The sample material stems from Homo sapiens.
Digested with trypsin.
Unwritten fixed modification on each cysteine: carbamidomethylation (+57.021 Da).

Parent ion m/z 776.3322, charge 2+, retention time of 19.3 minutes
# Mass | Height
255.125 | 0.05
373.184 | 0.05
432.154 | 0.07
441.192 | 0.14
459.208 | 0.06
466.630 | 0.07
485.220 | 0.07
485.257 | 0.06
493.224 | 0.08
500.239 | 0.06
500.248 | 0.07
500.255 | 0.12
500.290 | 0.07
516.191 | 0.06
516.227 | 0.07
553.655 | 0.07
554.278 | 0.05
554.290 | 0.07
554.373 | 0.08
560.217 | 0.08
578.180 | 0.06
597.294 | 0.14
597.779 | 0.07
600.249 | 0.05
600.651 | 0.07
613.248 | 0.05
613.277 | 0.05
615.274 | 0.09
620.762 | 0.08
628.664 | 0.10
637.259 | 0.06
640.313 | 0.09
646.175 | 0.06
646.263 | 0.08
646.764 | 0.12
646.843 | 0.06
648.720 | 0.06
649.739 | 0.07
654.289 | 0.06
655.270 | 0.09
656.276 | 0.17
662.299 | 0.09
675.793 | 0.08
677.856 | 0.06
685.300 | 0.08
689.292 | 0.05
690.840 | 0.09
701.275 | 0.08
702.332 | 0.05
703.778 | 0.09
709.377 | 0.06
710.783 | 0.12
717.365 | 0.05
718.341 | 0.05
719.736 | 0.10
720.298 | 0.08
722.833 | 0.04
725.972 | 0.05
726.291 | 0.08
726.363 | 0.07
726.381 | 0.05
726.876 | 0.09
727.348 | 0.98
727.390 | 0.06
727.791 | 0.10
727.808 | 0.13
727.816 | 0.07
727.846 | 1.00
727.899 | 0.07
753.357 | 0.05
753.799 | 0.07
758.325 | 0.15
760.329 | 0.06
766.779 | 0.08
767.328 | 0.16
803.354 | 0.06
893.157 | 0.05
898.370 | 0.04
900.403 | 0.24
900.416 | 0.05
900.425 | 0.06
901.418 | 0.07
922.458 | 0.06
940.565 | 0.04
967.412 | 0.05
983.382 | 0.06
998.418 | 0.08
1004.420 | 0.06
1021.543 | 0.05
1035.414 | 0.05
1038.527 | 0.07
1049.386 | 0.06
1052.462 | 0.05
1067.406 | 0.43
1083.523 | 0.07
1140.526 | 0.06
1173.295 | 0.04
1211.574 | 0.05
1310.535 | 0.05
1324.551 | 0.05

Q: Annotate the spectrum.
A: y9-H3PO4++ at 485.220; b4+ at 485.257; y4+ at 500.248; b5-H3PO4+ at 554.278; y5+ at 615.274; y11-H2O++ at 646.263; y11-H2O++ iso1 at 646.764; b12-H3PO4++ at 654.289; y11++ at 655.270; y12-H2O++ at 710.783; parent-H3PO4++ at 727.348; parent-H2O++ at 767.328; y7+ at 803.354; y8+ at 900.403; y9-H2O+ at 1049.386; y9+ at 1067.406

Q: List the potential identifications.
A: LEEIS(+79.97)PTSDSHEK, near certain

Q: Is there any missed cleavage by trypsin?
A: There are none.

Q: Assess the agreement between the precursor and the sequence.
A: The expected m/z is 776.3324, making the error -0.2 ppm.

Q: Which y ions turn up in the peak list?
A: y4, y5, y7, y8, y9 and y11.

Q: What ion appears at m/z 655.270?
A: m/z 655.270 represents y11++, namely the last 11 residues (EISPTSDSHEK), charge 2+.